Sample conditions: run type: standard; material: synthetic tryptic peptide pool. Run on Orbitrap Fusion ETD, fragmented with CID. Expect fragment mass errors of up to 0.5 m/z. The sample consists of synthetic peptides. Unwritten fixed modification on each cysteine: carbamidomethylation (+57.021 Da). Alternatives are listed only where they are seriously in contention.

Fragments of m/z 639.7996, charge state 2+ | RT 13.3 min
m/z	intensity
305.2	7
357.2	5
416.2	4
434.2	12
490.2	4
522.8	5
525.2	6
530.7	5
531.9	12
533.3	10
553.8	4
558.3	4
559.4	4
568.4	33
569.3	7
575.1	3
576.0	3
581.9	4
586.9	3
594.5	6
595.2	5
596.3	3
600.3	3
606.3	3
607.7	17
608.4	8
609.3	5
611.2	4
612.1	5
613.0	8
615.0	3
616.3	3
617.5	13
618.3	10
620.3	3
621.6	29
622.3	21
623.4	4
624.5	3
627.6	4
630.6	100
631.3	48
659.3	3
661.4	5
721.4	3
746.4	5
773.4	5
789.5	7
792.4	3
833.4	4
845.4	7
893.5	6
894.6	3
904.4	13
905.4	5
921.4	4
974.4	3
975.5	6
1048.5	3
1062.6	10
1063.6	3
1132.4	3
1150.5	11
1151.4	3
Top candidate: no peptide assigned
Measured neutral mass: 1277.585 Da